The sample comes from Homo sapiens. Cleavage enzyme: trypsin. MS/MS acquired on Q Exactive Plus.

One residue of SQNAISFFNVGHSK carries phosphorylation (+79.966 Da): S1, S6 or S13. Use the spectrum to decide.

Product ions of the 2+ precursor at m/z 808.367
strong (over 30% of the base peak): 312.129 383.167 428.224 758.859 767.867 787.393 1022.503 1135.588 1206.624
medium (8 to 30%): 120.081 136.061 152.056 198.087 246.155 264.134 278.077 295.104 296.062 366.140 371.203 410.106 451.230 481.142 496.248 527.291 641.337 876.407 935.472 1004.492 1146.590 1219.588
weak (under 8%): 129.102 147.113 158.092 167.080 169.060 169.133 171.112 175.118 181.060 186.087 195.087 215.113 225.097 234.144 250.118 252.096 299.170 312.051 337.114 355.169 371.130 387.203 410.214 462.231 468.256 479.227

ion(s): y9+ at 1022.503, y10+ at 1135.588 and y11+ at 1206.624 | fits: S1 | does not fit: S6. Putting the modification on S1 matches y9+ at 1022.503, y10+ at 1135.588 and y11+ at 1206.624; putting it on S13 does not. Site = S1; peptide = S[Phospho]QNAISFFNVGHSK.

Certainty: 99%
Assigned peaks: 147.113 (y1+ +K) | 234.144 (y2+ +S) | 371.203 (y3+ +H) | 428.224 (y4+ +G) | 527.291 (y5+ +V) | 641.337 (y6+ +N) | 935.472 (y8+ +FF) | 1022.503 (y9+ +S) | 1135.588 (y10+ +I) | 1206.624 (y11+ +A) | 296.062 (b2+ +S[Phospho]Q) | 410.106 (b3+ +N) | 481.142 (b4+ +A) | 129.102 (y1-H2O+) | 410.214 (y4-H2O+) | 1004.492 (y9-H2O+) | 198.087 (b2-H3PO4+) | 312.129 (b3-H3PO4+) | 383.167 (b4-H3PO4+) | 496.248 (b5-H3PO4+) | 158.092 (internal NA-CO) | 186.087 (internal NA) | 195.087 (internal GH) | 225.097 (internal HS) | 299.170 (internal NAI) | 120.081 (imm(F))